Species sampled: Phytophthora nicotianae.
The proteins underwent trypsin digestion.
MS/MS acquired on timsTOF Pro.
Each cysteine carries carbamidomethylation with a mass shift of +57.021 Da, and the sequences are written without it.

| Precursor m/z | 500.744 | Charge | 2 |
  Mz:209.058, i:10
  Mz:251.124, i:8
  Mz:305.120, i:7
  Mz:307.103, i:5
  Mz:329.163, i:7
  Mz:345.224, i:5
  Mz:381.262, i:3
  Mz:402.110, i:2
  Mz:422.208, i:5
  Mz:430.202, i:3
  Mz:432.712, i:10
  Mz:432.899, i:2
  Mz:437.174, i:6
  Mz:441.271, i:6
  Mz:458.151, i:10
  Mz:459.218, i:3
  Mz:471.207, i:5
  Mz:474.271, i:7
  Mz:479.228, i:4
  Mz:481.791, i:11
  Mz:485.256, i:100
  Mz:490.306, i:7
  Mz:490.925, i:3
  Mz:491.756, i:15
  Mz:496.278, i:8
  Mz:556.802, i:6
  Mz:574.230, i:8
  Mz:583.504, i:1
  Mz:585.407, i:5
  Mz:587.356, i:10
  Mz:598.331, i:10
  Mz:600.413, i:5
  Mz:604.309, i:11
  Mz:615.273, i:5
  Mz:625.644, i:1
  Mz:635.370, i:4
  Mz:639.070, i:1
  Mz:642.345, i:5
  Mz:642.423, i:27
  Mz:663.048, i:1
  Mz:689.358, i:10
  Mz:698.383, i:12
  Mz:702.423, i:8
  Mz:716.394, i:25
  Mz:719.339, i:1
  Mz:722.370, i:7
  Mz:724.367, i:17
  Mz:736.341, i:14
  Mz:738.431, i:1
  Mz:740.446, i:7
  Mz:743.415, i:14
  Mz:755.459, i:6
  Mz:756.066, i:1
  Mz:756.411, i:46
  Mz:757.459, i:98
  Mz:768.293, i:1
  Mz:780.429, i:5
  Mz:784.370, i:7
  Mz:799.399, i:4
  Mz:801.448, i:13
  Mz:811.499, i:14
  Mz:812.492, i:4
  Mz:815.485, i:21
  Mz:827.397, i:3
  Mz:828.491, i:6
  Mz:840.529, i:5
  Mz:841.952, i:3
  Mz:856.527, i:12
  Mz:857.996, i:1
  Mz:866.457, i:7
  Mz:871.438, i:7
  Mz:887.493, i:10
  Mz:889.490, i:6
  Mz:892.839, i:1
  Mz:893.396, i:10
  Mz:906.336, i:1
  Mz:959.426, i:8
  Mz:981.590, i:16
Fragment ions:
y3 485.256
y6 756.411
y4 598.331
y7 871.438
Top candidate: EDTGLYFR
Estimated confidence: 0.90
Mods: none | Molecular formula: C45H65N11O15 | Calculated monoisotopic mass: 999.4662 Da | Backbone bonds with an ion: 4 of 7 | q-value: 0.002 | Neutral mass: 999.473 Da | Order taken from the database: T3-G4, Y6-R8